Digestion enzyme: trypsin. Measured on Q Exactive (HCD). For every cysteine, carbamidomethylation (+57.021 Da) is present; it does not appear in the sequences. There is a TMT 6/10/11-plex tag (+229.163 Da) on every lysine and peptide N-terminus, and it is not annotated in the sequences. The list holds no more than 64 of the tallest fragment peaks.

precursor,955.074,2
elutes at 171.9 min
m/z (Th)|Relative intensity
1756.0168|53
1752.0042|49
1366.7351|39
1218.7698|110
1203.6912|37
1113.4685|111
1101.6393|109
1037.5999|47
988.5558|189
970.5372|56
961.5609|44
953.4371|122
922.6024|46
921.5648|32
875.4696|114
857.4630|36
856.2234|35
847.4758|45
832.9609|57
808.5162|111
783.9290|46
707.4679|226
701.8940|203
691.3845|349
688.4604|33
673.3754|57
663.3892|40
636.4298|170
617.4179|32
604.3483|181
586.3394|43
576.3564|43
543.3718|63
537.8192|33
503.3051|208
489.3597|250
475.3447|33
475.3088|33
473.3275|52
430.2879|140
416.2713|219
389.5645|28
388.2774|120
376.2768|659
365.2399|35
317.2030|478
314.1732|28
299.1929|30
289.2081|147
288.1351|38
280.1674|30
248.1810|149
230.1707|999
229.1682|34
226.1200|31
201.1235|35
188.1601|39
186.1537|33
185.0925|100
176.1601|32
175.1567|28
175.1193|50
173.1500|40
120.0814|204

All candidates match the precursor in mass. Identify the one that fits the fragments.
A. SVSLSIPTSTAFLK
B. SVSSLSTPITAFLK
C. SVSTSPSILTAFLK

Candidate C: SVSTSPSILTAFLK. b and y ions that find a matching peak: 9 for A, 10 for B and 14 for C.

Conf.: almost certain
Peak labels:
F immonium: 120.08
int SP: 185.09
int SI: 201.12
intact tag: 230.17
a1: 289.21
b1: 317.20
y1: 376.28
a2: 388.28
b2: 416.27
a3: 475.31
y2: 489.36
b3: 503.31
a4: 576.36
b4-H2O: 586.34
b4: 604.35
y3: 636.43
a5: 663.39
b5-H2O: 673.38
b5: 691.38
y4: 707.47
y5: 808.52
a7: 847.48
b7-H2O: 857.46
b7: 875.47
b8-H2O: 970.54
b8: 988.56
b9: 1101.64
y9: 1218.77